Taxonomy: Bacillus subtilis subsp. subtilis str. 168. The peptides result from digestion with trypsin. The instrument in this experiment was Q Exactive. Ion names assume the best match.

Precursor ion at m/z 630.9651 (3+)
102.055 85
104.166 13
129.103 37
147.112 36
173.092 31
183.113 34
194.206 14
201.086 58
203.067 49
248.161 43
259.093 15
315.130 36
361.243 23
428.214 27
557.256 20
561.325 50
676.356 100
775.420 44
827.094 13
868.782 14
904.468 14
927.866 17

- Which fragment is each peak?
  {"y1 +K": 147.11, "y2 +T": 248.16, "y3 +L": 361.24, "y5 +AE": 561.33, "y6 +D": 676.36, "y7 +V": 775.42, "y8 +E": 904.47, "b2 +AE": 201.09, "b3 +N": 315.13, "b4 +L": 428.21, "b5 +E": 557.26, "y1-H2O": 129.10, "a2": 173.09, "internal-SD": 203.07, "internal-EE": 259.09, "imm(E)": 102.06}

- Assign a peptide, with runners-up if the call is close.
  AENLEVSDEEVDAELTK (firm, 99%)

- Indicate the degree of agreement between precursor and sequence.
  Calc. m/z 630.9653, error -0.4 ppm.

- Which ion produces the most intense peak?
  You are looking at y6 at m/z 676.356, which corresponds to the last 6 residues (DAELTK), charge 1+.

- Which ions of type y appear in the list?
  y1, y2, y3, y5, y6, y7 and y8.

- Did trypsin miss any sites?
  No site was missed.